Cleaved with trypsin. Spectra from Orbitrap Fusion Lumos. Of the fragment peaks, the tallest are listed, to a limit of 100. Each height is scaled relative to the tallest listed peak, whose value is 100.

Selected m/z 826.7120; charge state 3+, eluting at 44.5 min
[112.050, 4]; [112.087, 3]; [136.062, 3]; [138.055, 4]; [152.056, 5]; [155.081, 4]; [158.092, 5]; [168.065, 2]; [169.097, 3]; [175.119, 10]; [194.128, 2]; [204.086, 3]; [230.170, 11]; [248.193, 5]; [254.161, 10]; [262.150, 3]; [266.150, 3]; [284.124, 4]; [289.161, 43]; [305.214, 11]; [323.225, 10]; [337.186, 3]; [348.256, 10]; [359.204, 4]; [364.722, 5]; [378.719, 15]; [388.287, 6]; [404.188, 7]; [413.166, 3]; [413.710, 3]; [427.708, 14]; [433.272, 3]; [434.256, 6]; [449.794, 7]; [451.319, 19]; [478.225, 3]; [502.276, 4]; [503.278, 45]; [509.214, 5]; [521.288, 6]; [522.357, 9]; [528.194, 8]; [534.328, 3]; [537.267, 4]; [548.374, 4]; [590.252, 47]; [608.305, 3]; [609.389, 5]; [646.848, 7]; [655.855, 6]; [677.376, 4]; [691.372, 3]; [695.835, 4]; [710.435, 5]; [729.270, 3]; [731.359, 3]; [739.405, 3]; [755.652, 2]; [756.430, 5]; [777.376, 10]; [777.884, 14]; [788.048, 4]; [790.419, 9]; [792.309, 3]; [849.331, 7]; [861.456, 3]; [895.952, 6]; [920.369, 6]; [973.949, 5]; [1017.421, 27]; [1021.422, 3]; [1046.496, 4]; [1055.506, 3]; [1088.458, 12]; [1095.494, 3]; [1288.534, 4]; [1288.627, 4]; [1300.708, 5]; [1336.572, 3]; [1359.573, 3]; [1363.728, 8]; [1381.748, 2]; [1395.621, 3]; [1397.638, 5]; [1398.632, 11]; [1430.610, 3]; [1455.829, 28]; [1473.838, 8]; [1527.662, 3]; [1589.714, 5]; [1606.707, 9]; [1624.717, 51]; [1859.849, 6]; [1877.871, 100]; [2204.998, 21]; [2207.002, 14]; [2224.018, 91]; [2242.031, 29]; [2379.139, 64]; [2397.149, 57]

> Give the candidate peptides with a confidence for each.
1. [+304.2071]-ES[+79.9663]PRPPAAAEAPAGSDGEDGGR 0.99

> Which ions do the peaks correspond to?
- 175.119: y1+ +R
- 289.161: y3+ +GG
- 404.188: y4+ +D
- 590.252: y6+ +GE
- 792.309: y8+ +SD
- 849.331: y9+ +G
- 920.369: y10+ +A
- 1017.421: y11+ +P
- 509.214: y11++
- 1088.458: y12+ +A
- 1288.534: y14+ +AE
- 1359.573: y15+ +A
- 1430.610: y16+ +A
- 1527.662: y17+ +P
- 1624.717: y18+ +P
- 1877.871: y20+ +PR
- 434.256: b1+ +[+304.2071]-E
- 427.708: b4++ +S[+79.9663]PR
- 695.835: b10++
- 731.359: b11++ +A
- 1095.494: b19++
- 158.092: y1-NH3+
- 1606.707: y18-H2O+
- 1859.849: y20-H2O+
- 973.949: y21-H3PO4++
- 503.278: b2-H3PO4+
- 756.430: b4-H3PO4+
- 378.719: b4-H3PO4++
- 646.848: b10-H3PO4++
- 1363.728: b11-H3PO4+
- 895.952: b16-H3PO4++
- 1046.496: b19-H3PO4++
- 169.097: internal-PA
- 254.161: internal-PR
- 266.150: internal-PPA
- 337.186: internal-PPAA
- 537.267: internal-PPAAAE
- 112.087: immonium R-NH3
- 305.214: cleaved tag

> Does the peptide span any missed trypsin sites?
It has none.

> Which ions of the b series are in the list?
b1, b4, b10, b11 and b19.